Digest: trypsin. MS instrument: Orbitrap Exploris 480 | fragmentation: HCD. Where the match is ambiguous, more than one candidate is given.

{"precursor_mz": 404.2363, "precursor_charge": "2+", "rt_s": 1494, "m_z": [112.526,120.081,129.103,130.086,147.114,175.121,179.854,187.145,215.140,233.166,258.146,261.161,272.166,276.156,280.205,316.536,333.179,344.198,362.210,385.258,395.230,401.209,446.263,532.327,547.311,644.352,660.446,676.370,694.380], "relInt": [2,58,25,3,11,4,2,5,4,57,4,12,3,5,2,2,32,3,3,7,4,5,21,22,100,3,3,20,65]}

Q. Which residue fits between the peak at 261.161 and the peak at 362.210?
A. For a gap of 101.049, the match is threonine (T), with residue mass 101.048.

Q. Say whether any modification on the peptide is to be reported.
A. Nope.

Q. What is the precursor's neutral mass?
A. It is 806.458 Da, since (m/z − 1.00728) × 2 gives that value.

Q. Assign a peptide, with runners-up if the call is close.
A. LFTIGEK
Reliability: 99%

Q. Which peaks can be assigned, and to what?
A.
ion	m/z
imm F	120.081
y1-18	129.103
y1-17	130.086
y1	147.114
TI-28 internal	187.145
TI internal	215.140
a2	233.166
y2-18	258.146
b2	261.161
y2	276.156
y3	333.179
b3-18	344.198
b3	362.210
precursor-18^2	395.230
y4	446.263
y5	547.311
y6-18	676.370
y6	694.380

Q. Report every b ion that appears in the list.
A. b2 and b3.

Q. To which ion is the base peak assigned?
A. m/z 547.311 is y5: the last 5 residues (TIGEK), charge 1+.